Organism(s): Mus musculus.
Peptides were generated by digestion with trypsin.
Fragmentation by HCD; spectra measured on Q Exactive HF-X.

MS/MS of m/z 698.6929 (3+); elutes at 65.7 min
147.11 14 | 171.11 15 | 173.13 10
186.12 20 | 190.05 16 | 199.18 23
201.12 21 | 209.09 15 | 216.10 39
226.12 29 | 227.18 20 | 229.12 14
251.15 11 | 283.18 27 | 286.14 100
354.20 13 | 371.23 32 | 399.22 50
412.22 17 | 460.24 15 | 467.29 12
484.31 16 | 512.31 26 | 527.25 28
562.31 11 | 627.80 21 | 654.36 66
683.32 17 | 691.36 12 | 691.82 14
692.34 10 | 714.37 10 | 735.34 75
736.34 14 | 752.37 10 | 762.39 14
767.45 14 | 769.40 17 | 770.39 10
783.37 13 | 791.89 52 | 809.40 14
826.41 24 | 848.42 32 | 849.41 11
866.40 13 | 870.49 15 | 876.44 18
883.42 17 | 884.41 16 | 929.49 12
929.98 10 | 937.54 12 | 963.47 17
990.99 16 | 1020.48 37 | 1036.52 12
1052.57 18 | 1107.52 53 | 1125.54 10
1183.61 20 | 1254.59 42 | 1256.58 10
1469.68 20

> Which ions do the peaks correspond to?
mz,ion
147.11,y1+
562.31,y4+
762.39,y6+
876.44,y7+
963.47,y8+
1020.48,y9+
1107.52,y10+
1254.59,y11+
627.80,y11++
691.82,y12++
1469.68,y13+
735.34,y13++
791.89,y14++
848.42,y15++
990.99,y18++
171.11,b2+
286.14,b3+
399.22,b4+
512.31,b5+
683.32,y12-NH3++
783.37,y14-NH3++
371.23,a4+
484.31,a5+
173.13,internal IS-CO
199.18,internal LL-CO
201.12,internal IS
216.10,internal SQ
227.18,internal LL
229.12,internal DL

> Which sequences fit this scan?
  LGDLLISQFSGSNAEQMRK - near certain, 99%

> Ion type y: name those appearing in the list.
y1, y4, y6, y7, y8, y9, y10, y11, y12, y13, y14, y15 and y18.

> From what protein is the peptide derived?
Rho guanine nucleotide exchange factor 2 (Arhgef2, Q60875), residues 319 to 337.

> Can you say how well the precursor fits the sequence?
The error is -0.3 ppm relative to the theoretical m/z of 698.6931.

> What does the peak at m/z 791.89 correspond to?
m/z 791.89 is identified as y14++, representing the last 14 residues (ISQFSGSNAEQMRK), charge 2+.